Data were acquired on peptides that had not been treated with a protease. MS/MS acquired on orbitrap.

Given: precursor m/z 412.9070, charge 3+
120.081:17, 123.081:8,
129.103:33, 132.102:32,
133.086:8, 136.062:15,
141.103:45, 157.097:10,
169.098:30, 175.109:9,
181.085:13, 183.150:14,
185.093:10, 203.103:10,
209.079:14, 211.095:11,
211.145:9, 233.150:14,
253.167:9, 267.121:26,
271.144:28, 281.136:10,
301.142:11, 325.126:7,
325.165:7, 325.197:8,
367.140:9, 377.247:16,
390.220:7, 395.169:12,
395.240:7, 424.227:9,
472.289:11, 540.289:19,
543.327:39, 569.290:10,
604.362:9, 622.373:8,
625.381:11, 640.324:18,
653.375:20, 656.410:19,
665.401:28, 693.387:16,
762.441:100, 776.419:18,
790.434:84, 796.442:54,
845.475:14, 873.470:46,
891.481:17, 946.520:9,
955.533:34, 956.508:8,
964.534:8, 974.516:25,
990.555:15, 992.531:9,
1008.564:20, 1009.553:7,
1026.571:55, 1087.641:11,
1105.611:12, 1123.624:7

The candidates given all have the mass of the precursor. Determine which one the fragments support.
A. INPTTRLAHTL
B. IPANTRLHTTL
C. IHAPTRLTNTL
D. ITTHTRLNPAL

B

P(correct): 0.99
Ions assigned: 132.102 [y1], 233.150 [y2], 955.533 [y8], 1026.571 [y9], 1123.624 [y10], 211.145 [b2], 653.375 [b6], 1105.611 [b10], 1008.564 [y9-H2O], 1009.553 [y9-NH3], 183.150 [a2], 625.381 [a6]